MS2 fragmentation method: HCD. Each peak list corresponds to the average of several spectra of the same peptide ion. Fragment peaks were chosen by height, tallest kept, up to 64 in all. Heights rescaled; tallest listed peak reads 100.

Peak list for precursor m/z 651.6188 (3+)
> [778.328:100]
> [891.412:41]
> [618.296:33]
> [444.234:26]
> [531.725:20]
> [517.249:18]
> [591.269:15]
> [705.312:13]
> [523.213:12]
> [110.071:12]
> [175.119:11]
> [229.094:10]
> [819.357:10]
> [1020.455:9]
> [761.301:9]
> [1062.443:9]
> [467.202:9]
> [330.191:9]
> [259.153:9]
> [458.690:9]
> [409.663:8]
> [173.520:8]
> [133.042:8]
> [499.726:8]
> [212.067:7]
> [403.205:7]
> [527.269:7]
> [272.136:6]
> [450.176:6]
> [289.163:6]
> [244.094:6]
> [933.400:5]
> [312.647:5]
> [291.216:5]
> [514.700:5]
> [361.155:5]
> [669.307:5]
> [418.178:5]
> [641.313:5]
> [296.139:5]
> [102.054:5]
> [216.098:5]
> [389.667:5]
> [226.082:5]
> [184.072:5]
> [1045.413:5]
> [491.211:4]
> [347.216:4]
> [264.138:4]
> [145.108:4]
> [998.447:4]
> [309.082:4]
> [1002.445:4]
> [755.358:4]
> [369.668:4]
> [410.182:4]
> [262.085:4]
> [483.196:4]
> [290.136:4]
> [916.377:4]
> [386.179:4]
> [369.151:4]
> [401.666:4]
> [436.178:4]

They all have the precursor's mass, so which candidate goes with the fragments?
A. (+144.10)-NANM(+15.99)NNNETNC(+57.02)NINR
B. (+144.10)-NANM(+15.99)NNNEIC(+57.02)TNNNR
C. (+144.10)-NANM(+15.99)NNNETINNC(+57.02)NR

Answer: B ((+144.10)-NANM(+15.99)NNNEIC(+57.02)TNNNR). The b and y ions that match come to 12 for A, 17 for B and 12 for C.

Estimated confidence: 99%
What each peak is:
m/z 102.05: immonium E
m/z 133.04: immonium C(cam)
m/z 145.11: whole tag
m/z 175.12: y1
m/z 216.10: int. TN
m/z 226.08: int. NE-H2O
m/z 229.09: int. NN
m/z 244.09: int. NE
m/z 259.15: b1
m/z 262.09: int. NM(+15.99)
m/z 272.14: y2-NH3
m/z 289.16: y2
m/z 330.19: b2
m/z 386.18: y3-NH3
m/z 389.67: y6++
m/z 403.21: y3
m/z 444.23: b3
m/z 517.25: y4
m/z 527.27: b4-CH4SO
m/z 591.27: b4
m/z 618.30: y5
m/z 641.31: b5-CH4SO
m/z 705.31: b5
m/z 755.36: b6-CH4SO
m/z 761.30: y6-NH3
m/z 778.33: y6
m/z 819.36: b6
m/z 891.41: y7
m/z 916.38: b7-NH3
m/z 933.40: b7
m/z 998.45: b8-CH4SO
m/z 1002.45: y8-H2O
m/z 1020.46: y8
m/z 1045.41: b8-NH3
m/z 1062.44: b8